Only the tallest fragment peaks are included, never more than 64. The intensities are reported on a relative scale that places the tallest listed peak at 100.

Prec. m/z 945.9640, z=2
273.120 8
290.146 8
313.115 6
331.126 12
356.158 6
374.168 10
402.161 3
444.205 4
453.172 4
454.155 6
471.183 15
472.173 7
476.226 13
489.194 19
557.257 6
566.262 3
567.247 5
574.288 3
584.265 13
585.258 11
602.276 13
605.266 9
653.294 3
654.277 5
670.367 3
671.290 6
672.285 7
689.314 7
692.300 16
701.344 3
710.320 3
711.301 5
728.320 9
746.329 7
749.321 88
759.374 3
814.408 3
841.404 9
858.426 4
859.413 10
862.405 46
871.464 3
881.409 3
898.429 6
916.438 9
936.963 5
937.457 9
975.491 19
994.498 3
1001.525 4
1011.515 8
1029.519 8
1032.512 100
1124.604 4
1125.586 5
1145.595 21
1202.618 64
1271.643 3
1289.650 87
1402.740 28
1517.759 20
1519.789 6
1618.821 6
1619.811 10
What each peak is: 290.15 (y2 +DR); 476.23 (y3 +W); 605.27 (y4 +E); 692.30 (y5 +S); 749.32 (y6 +G); 862.41 (y7 +I); 975.49 (y8 +L); 1032.51 (y9 +G); 1145.60 (y10 +L); 1202.62 (y11 +G); 1289.65 (y12 +S); 1402.74 (y13 +L); 1517.76 (y14 +D); 1618.82 (y15 +T); 273.12 (b3 +SAN); 374.17 (b4 +T); 489.19 (b5 +D); 602.28 (b6 +L); 689.31 (b7 +S); 746.33 (b8 +G); 859.41 (b9 +L); 916.44 (b10 +G); 1029.52 (b11 +L); 1271.64 (y12-H2O); 356.16 (b4-H2O); 471.18 (b5-H2O); 584.27 (b6-H2O); 585.26 (b6-NH3); 672.29 (b7-NH3); 728.32 (b8-H2O); 841.40 (b9-H2O); 898.43 (b10-H2O); 1011.52 (b11-H2O); 1124.60 (b12-H2O); 1125.59 (b12-NH3); 1001.53 (a11); 936.96 (prec-H2O(2+)); 937.46 (prec-NH3(2+)); 313.12 (internal NTD-H2O); 331.13 (internal NTD); 402.16 (internal ANTD); 1619.81 (y15 13C)
Assignment: SANTDLSGLGLIGSEWDR
Certainty: 99%
Lower-ranked matches: none
Mods: none; Formula: C80H127N23O30; Calculated monoisotopic mass: 1889.9119 Da; Precursor error: +0.8 ppm; Explained intensity: 89%; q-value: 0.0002; Taxon: Myxococcus xanthus; Precursor neutral mass: 1889.913 Da; Cleavage: one end was not made by the enzyme; Order not fixed by the main ion series: S1-N3, D17-R18

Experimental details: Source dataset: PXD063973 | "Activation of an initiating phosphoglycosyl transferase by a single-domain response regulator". Sampled organism(s): Myxococcus xanthus DK 1622. Experimental condition: strain: DK1622 background; material: cells. The proteins were cleaved with trypsin. Instrument: Orbitrap Exploris 480, HCD.